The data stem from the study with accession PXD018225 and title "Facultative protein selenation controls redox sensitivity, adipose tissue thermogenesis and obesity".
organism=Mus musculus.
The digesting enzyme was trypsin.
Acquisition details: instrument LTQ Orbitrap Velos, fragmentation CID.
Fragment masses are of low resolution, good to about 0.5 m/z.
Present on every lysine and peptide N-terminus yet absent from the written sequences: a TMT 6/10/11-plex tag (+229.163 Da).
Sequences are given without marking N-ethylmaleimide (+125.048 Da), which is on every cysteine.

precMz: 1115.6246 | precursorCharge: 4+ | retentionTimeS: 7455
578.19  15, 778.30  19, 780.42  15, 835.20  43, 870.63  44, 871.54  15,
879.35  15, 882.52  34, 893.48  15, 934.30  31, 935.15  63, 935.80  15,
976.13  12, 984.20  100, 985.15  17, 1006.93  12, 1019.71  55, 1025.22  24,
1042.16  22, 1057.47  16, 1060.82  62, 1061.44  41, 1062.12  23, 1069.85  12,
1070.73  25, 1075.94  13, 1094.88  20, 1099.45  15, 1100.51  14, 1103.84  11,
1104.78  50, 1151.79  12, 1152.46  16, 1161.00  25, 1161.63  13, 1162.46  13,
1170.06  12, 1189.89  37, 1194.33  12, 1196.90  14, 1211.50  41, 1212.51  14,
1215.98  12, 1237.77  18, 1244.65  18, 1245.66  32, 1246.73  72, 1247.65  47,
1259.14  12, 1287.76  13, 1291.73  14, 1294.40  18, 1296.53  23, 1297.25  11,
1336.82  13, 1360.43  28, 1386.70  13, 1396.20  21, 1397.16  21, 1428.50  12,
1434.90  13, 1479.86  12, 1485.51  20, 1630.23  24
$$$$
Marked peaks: 578.19 = y3, 780.42 = y5, 835.20 = b11++, 870.63 = b12++, 882.52 = y12++ or b4-NH3, 893.48 = y6, 984.20 = b14++, 1019.71 = b15++, 1094.88 = b25+++, 1104.78 = y17++, 1161.00 = y18++ or b18-H2O++, 1170.06 = b18++, 1189.89 = b28+++, 1196.90 = b19-H2O++, 1211.50 = y19++, 1291.73 = y10, 1396.20 = y23++, 1630.23 = y27++
Assignment: QSKPVTTPEEIAQVATISANGDKDIGN[Deamidated]IISDAMK
P(correct): 0.50
Next best: QSKPVTTPEEIAQVATISANGDKDIGNIISDAMK via the M+1 peak [0.30]; QSKPVTTPEEIAQVATISAN[Deamidated]GDKDIGNIISDAMK [0.15]
From protein: 60 kDa heat shock protein, mitochondrial (Hspd1, P63038) | Taxon: Mus musculus | Neutral mass: 4458.469 Da